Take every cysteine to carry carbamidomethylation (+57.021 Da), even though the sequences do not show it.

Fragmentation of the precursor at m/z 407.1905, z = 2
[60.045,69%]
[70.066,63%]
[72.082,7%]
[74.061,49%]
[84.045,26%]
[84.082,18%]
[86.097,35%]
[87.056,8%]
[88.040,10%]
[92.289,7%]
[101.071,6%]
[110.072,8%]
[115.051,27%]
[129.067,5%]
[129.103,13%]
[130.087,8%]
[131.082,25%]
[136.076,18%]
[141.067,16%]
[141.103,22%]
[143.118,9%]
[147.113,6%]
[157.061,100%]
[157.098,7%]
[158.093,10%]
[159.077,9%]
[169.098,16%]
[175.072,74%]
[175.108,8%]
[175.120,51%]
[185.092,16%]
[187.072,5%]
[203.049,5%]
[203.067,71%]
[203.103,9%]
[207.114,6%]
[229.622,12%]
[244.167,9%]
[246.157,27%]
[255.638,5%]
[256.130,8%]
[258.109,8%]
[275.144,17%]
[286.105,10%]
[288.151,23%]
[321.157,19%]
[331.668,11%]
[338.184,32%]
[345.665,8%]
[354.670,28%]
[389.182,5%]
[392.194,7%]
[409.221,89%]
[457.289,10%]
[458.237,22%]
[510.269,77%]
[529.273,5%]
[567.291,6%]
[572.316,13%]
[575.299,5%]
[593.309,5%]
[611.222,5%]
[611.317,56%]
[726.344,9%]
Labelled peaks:
  60.045 a1
  74.061 imm(T)
  88.040 imm(D)
  136.076 imm(Y)
  158.093 y1-NH3
  175.072 a2
  175.108 int TT-CO
  175.120 y1
  185.092 int TT-H2O
  203.067 b2
  203.103 int TT
  255.638 y4 2+
  286.105 b3-H2O
  321.157 y2-NH3
  338.184 y2
  354.670 y6-H2O 2+
  392.194 y3-NH3
  409.221 y3
  510.269 y4
  593.309 y5-H2O
  611.317 y5
  726.344 y6
Likeliest peptide: SDTTAYR
Certainty: 0.99
Other candidates: none found
PTMs: none
Precursor error: +0.0 ppm
Share of listed intensity explained: 52%
Cleavages seen: 6 of 6
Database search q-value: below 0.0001
Measured neutral mass: 812.366 Da

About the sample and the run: The sample derives from Fusarium graminearum. Recorded for this sample: extract: stress granule-enriched fraction. Proteins were digested with trypsin. Acquisition instrument: Q Exactive.